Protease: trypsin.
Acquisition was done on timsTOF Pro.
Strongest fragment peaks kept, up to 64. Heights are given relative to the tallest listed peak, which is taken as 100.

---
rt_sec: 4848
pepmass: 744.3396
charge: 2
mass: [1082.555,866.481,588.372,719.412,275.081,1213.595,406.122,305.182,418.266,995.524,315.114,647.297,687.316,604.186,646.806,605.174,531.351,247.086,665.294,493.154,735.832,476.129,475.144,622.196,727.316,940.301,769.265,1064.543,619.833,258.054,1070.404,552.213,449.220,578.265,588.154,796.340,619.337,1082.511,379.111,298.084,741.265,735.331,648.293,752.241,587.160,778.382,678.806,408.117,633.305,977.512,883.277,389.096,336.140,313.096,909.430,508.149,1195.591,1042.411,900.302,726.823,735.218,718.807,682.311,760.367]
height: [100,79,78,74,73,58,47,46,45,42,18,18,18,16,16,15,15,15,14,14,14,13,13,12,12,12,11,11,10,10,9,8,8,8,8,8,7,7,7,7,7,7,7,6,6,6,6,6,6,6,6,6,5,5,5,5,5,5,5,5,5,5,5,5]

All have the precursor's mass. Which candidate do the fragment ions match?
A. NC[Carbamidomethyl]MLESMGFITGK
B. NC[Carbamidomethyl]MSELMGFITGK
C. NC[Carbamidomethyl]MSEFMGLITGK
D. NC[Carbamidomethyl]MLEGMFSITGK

Best fit: C
The matched b and y ions number 8 for A, 12 for B, 17 for C and 8 for D.

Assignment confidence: 0.99
What each peak is:
- 1082.555: y10
- 866.481: y8
- 588.372: y6
- 719.412: y7
- 275.081: b2
- 1213.595: y11
- 406.122: b3
- 305.182: y3
- 418.266: y4
- 995.524: y9
- 687.316: y12^2
- 604.186: b5-18
- 605.174: b5-17
- 531.351: y5
- 247.086: a2
- 493.154: b4
- 735.832: precursor-17^2
- 476.129: b4-17
- 475.144: b4-18
- 622.196: b5
- 940.301: b8-17
- 769.265: b6
- 1064.543: y10-18
- 258.054: b2-17
- 1070.404: b9
- 449.220: internal FMGL
- 379.111: internal C[Carbamidomethyl]MS
- 741.265: a6
- 735.331: precursor-18^2
- 752.241: b6-17
- 678.806: y12-17^2
- 977.512: y9-18
- 883.277: b7-17
- 389.096: b3-17
- 336.140: internal FMG
- 508.149: internal C[Carbamidomethyl]MSE
- 1195.591: y11-18
- 1042.411: a9
- 900.302: b7